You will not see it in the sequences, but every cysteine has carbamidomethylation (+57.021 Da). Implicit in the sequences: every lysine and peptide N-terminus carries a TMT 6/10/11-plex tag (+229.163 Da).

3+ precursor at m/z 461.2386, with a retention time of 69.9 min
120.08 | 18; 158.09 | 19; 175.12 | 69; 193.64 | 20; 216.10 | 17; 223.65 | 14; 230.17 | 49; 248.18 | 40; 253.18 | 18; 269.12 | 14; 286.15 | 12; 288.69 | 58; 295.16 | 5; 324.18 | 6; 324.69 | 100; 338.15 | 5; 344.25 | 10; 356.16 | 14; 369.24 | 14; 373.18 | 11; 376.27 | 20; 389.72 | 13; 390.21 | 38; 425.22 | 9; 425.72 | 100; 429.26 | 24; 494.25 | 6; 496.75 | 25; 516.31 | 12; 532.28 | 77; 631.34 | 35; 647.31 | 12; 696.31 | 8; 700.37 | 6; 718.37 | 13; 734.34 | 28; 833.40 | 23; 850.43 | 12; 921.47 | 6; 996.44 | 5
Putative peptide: RFDSDAASQR [99%]
Modifications: only the fixed ones
Chemical formula: C54[13C]4H93N18[15N]O20
Matched intensity: 71%
Backbone bonds with an ion: 7 of 9
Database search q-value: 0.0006
Organism: Homo sapiens
Measured neutral mass: 1380.694 Da
Cleavage: one end was not made by the enzyme
Labelled peaks: b5++ (425.72), b3++ (324.69), y5 (532.28), y1 (175.12), tag ion (230.17), y3 (390.21), b3-NH3 (631.34), y7 (734.34), b7++ (496.75), b5-NH3 (833.40), b1++ (193.64), y1-NH3 (158.09), imm(F) (120.08), internal SQ (216.10), b4-NH3 (718.37), b5 (850.43), y6 (647.31), y2-NH3 (286.15), b2-NH3 (516.31), y3-NH3 (373.18), b6 (921.47), y9 (996.44)

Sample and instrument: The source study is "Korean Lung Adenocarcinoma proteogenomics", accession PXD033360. The biological material was derived from Homo sapiens. The sample: material: lung tissue; clinical group: never-smoker lung adenocarcinoma without EGFR or ALK alteration; extract: tryptic peptides, high-pH reversed-phase fraction, global proteome; fraction: 4. Proteolysis was carried out with trypsin. MS instrument: Q Exactive | fragmentation: HCD.